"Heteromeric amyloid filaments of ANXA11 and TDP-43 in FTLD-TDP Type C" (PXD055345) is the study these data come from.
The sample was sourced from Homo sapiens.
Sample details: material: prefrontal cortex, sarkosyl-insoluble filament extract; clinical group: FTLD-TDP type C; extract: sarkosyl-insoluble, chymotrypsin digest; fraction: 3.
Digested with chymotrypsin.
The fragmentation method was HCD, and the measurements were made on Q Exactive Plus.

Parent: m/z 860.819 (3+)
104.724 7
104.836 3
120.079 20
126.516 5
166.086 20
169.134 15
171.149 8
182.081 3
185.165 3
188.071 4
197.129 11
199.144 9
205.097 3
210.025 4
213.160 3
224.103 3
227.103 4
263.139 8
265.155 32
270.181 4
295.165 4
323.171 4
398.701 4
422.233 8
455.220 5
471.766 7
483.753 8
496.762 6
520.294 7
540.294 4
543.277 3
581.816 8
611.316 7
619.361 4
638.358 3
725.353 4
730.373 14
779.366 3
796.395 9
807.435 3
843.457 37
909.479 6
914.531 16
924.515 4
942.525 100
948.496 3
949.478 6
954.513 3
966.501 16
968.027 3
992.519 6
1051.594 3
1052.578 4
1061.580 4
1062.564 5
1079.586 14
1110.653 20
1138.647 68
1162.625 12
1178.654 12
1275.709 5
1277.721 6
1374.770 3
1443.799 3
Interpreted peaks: y1 +F = 166.086 | y2 +V = 265.155 | b6 = 730.373 | b7 +L = 843.457 | b7^2 = 422.233 | b8 +V = 942.525 | b8^2 = 471.766 | b9^2 +P = 520.294 | b10 +V = 1138.647 | b21^2 = 1052.578 | y9-NH3 = 914.531 | b8-H2O = 924.515 | a10 = 1110.653 | internal VP-CO = 169.134 | internal VV-CO = 171.149 | internal LV-CO = 185.165 | internal VP = 197.129 | internal VV = 199.144 | internal LV = 213.160 | internal GLV = 270.181 | imm F = 120.079
Putative peptide: TRITEELVPVPGSVNGVNALGLVVF (0.90)
Modified residues: none | Chemical formula: C117H194N30O35 | Explained intensity: 64% | Backbone bonds with an ion: 8 of 24 | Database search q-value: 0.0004 | Species: Homo sapiens | Precursor neutral mass: 2579.435 Da | Order not shown by the fragments: T1-E6, P11-G21, L22-V23